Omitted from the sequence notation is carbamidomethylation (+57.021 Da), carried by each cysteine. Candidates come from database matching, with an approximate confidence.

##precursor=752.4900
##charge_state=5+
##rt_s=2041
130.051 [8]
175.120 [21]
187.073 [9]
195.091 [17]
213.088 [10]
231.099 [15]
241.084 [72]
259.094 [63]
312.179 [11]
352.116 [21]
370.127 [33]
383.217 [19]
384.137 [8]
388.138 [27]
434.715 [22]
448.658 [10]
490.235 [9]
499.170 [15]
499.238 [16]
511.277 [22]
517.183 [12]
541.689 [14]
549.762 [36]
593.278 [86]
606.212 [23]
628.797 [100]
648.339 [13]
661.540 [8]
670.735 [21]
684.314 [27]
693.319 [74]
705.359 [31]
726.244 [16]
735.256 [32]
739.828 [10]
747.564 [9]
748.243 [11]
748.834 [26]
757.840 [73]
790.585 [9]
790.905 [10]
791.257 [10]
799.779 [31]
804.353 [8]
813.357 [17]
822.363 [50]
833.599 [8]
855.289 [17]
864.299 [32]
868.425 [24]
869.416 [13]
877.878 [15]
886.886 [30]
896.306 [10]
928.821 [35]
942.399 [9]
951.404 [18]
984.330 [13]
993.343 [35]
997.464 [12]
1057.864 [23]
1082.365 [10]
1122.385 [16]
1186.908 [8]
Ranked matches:
1. [Acetyl]-GHDGEDDEGEEEEEEEEEEEEASTEYGHQAHR (confidence 99%)
Modified residues: acetylation on the N-terminus
Chemical formula: C148H208N42O74
Precursor error: +8.8 ppm
Share of listed intensity explained: 68%
Protein: Sarcoplasmic reticulum histidine-rich calcium-binding protein (HRC, P23327)
Location: 184-215
Protein's organism: Homo sapiens
Measured neutral mass: 3757.414 Da
Order not shown by the fragments: G1-E16
Annotation: 175.12 -> y1, 312.18 -> y2, 383.22 -> y3, 511.28 -> y4, 648.34 -> y5, 705.36 -> y6, 868.43 -> y7, 434.72 -> y7(2+), 997.46 -> y8, 499.24 -> y8(2+), 549.76 -> y9(2+), 593.28 -> y10(2+), 628.80 -> y11(2+), 693.32 -> y12(2+), 757.84 -> y13(2+), 822.36 -> y14(2+), 886.89 -> y15(2+), 951.40 -> y16(2+), 490.24 -> y8-H2O(2+), 684.31 -> y12-H2O(2+), 748.83 -> y13-H2O(2+), 813.36 -> y14-H2O(2+), 877.88 -> y15-H2O(2+), 942.40 -> y16-H2O(2+), 791.26 -> b14-H2O(2+), 187.07 -> GE internal, 195.09 -> GH internal, 213.09 -> TE-H2O internal, 231.10 -> TE internal, 241.08 -> EE-H2O internal, 259.09 -> EE internal, 370.13 -> EEE-H2O internal, 388.14 -> EEE internal, 517.18 -> EEEE internal

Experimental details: The sample derives from Homo sapiens. The sample was digested using trypsin. Fragmentation by HCD.